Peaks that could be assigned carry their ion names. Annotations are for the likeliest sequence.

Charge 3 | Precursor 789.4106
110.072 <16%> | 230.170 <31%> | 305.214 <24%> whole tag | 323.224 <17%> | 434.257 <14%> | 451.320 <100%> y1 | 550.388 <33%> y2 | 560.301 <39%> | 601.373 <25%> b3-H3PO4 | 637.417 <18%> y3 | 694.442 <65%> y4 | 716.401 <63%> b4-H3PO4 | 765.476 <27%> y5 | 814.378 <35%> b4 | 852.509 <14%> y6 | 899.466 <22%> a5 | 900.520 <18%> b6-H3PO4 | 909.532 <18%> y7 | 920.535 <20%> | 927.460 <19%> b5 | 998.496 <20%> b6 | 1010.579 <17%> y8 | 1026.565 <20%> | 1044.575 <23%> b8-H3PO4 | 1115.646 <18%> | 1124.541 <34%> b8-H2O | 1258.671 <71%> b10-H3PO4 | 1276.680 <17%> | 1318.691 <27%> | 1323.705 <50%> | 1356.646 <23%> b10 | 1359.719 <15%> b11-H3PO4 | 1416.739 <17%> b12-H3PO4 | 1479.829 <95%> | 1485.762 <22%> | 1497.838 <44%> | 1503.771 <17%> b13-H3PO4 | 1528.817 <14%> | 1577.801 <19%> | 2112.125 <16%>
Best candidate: (+304.21)-RAS(+79.97)DLAGSVDTGSAGSVK(+304.21) [very strong]
Mods: a TMTpro tag on the N-terminus, phosphorylation on S3 and a TMTpro tag on K18
Molecular formula: C83[13C]14H167N24[15N]4O37P
Mass error: -1.5 ppm
Matched intensity: 60%
Source protein: Caskin-1 (CASKIN1, Q8WXD9)
Position in protein: 985-1002

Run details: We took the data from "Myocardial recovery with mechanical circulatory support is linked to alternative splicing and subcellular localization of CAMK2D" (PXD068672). The sample was obtained from Homo sapiens. The study looks for molecular signatures of myocardial recovery after left ventricular assist device (LVAD) support in heart failure. Paired pre- and post-LVAD left ventricular samples from responders and non-responders, plus non-failing control hearts, were profiled by TMTpro quantitative proteomics and phosphoproteomics. Sample details: material: left ventricular myocardium. Proteolytic enzyme: trypsin. Analysis was carried out on Q Exactive HF-X. The software merged each recognised isotope cluster into one peak at charge 1.